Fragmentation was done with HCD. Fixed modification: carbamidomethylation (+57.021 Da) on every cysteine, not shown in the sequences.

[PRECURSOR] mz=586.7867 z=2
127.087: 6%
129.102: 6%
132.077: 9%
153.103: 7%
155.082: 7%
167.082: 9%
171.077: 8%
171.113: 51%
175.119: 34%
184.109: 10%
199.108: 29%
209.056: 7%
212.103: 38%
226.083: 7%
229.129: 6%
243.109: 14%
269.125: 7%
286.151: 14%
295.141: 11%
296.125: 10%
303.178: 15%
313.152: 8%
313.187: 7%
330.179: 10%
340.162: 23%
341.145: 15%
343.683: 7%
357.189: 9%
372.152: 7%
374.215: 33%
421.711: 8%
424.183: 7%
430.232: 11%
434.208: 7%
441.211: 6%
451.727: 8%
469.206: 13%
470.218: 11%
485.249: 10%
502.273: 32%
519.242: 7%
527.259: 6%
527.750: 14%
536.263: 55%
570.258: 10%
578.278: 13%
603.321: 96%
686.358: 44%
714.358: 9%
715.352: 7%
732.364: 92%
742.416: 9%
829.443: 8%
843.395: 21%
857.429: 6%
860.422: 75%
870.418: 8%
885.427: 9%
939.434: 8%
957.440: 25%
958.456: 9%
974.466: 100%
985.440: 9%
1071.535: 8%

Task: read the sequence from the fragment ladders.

Since the precursor at m/z 586.7867 has charge 2+, its neutral mass is 1171.559 Da.

y series read C-terminus first; origin at water plus a proton (19.018):
y1 175.119: +156.101 = R
y2 303.178: +128.059 = Q
y3 374.215: +71.037 = A
y4 502.273: +128.058 = Q
y5 603.321: +101.048 = T
y6 732.364: +129.043 = E
y7 860.422: +128.058 = Q
y8 974.466: +114.044 = N
From the end of the y ladder to the whole peptide (MH+): 198.10 = a gap that may be P + T (this step gives no order)

b series from the N-terminal end, starting value H+ (1.007):
b2 199.108: +198.101 = a gap that may be P + T (this step gives no order)
b3 313.152: +114.044 = N
b4 441.211: +128.059 = Q
b5 570.258: +129.047 = E

Putting the steps together: <198.101>NQETQAQR. This is not a full sequence.

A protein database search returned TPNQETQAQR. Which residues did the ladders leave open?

198.101 = TP (calculated 198.100)
Total: 1171.558 Da calculated, 1171.559 Da from the precursor.

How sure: 0.99
Ions assigned: 171.113 is a2 | 175.119 is y1 | 184.109 is internal PN-CO | 199.108 is b2 | 212.103 is internal PN | 243.109 is internal NQ | 286.151 is y2-NH3 | 295.141 is b3-H2O | 296.125 is b3-NH3 | 303.178 is y2 | 313.152 is b3 | 340.162 is internal PNQ | 357.189 is y3-NH3 | 372.152 is internal NQE | 374.215 is y3 | 421.711 is y7-H2O²⁺ | 424.183 is b4-NH3 | 441.211 is b4 | 469.206 is internal PNQE | 485.249 is y4-NH3 | 502.273 is y4 | 527.259 is y9-H2O²⁺ | 527.750 is y9-NH3²⁺ | 536.263 is y9²⁺ | 570.258 is b5 | 578.278 is parent-NH3²⁺ | 603.321 is y5 | 714.358 is y6-H2O | 732.364 is y6 | 843.395 is y7-NH3 | 860.422 is y7 | 957.440 is y8-NH3 | 974.466 is y8